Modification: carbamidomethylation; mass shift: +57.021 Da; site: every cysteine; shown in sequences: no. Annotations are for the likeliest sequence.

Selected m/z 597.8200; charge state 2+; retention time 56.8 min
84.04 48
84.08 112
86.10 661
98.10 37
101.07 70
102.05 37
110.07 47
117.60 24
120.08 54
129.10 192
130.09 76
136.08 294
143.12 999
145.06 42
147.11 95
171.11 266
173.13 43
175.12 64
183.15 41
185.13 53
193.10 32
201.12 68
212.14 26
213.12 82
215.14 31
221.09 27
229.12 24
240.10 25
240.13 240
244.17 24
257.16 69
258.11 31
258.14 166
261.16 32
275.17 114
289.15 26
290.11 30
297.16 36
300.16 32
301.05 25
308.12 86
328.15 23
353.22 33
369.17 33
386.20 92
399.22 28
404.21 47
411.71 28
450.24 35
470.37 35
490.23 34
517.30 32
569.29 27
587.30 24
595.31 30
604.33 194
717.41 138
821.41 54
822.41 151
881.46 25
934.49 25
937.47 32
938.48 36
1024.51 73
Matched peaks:
y1 +K: 147.11
y2 +Q: 275.17
y3 +E: 404.21
y4 +L: 517.30
y5 +S: 604.33
y6 +L: 717.41
b2 +GL: 171.11
b3 +S: 258.14
y1-H2O: 129.10
y1-NH3: 130.09
y2-H2O: 257.16
y3-H2O: 386.20
y5-NH3: 587.30
b3-H2O: 240.13
b4-H2O: 297.16
a2: 143.12
internal SG: 145.06
internal LS-CO: 173.13
internal GY-CO: 193.10
internal LS: 201.12
internal GY: 221.09
internal EQ-H2O: 240.10
internal EQ: 258.11
internal SGY-H2O: 290.11
internal SGY: 308.12
E-H2O immonium: 84.04
K-NH3 immonium: 84.08
L/I immonium: 86.10
Q immonium: 101.07
E immonium: 102.05
Y immonium: 136.08
Peptide: GLSGYLSLEQK
Certainty: firm
Monoisotopic mass: 1193.6292 Da
Mass error: -3.1 ppm
Source protein: 4-oxalocrotonate tautomerase (NITMOv2_4236, A0A0K2GI44)
Location: 8-18
Species: Nitrospira moscoviensis

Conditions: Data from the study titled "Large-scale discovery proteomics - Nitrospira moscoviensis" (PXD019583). Sample origin: Nitrospira moscoviensis. The sample: run type: fraction series; strain: M-1; genome: NZ_CP011801.1; material: cells; medium: NOB mineral salts medium with nitrite; setting: membrane bioreactor, steady state; extract: soluble protein fraction, high pH reversed-phase fractionated; fraction: high pH fraction 4. The digest was prepared with trypsin. Source instrument: Q Exactive.